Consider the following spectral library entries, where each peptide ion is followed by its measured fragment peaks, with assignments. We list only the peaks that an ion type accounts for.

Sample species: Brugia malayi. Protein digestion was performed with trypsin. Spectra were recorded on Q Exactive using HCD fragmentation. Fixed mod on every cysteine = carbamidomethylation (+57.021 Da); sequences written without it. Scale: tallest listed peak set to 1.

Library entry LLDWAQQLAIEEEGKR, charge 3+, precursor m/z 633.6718
```
    pico m/z 101.0709, int. 0.089 immonium Q
    pico m/z 102.0549, int. 0.072 immonium E
    pico m/z 157.1328, int. 0.178 int LA-CO
    pico m/z 159.0911, int. 0.459 immonium W
    pico m/z 175.1182, int. 0.278 y1
    pico m/z 185.1278, int. 0.051 int LA
    pico m/z 186.1225, int. 0.061 int GK
    pico m/z 199.1797, int. 0.984 a2
    pico m/z 200.1024, int. 0.151 int AQ
    pico m/z 227.1743, int. 0.298 b2
    pico m/z 274.1166, int. 0.301 int DW-CO
    pico m/z 302.1115, int. 0.291 int DW
    pico m/z 313.1846, int. 0.060 int QLA
    pico m/z 342.2004, int. 0.241 b3
    pico m/z 360.2331, int. 0.085 y3
    pico m/z 373.1488, int. 0.084 int DWA
    pico m/z 489.2761, int. 0.063 y4
    pico m/z 641.8428, int. 0.063 y11-H2O 2+
    pico m/z 686.3615, int. 0.293 y12 2+
    pico m/z 747.3574, int. 0.273 y6
    pico m/z 779.3989, int. 0.301 y13 2+
    pico m/z 836.9143, int. 1.000 y14 2+
    pico m/z 860.4421, int. 0.293 y7
    pico m/z 893.4515, int. 0.171 y15 2+
    pico m/z 931.4757, int. 0.386 y8
    pico m/z 1044.5598, int. 0.154 y9
    pico m/z 1172.6149, int. 0.056 y10
    pico m/z 1300.6788, int. 0.063 y11
```
Est. probability: 0.99